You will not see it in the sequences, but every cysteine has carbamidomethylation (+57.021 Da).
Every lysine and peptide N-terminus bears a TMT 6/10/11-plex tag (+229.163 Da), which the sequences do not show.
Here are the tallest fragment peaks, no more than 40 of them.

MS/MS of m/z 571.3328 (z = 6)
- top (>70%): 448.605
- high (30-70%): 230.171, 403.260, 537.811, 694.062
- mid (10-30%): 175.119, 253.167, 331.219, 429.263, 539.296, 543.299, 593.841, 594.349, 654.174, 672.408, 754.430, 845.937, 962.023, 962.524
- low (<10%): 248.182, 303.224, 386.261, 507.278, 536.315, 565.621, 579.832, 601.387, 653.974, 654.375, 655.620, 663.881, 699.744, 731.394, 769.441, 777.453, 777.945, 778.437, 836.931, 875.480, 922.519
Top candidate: TPDGNKSPAPKPSDLRPGDVSSKR
Probability: 90%
Mods: only the fixed ones | Mass error: +2.3 ppm | Matched intensity: 62% | Cleavages seen: 9 of 23 | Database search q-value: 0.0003 | Protein: Caldesmon (CALD1, Q05682) | Protein's organism: Homo sapiens | Residues the ladder does not order: P2-D3, G4-K6, P8-A9, P10-D14, L15-R16, P17-D19, V20-K23
What each peak is: 175.119 = y1, 230.171 = whole tag, 303.224 = a1, 331.219 = b1, 403.260 = y5^2+, 448.605 = y10^3+, 536.315 = b6^2+, 537.811 = y8^2+, 543.299 = b3, 579.832 = b7^2+, 663.881 = b9^2+, 672.408 = y10^2+, 694.062 = b14^3+, 699.744 = y15^3+, 754.430 = internal PKPSD

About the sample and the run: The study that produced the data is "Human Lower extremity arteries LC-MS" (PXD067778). The sample analysed here came from Homo sapiens. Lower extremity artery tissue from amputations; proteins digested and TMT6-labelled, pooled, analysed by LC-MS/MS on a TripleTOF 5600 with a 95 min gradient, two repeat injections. The sample: material: lower extremity artery. Digestion protease: trypsin. Which instrument and fragmentation? TripleTOF 5600 and HCD.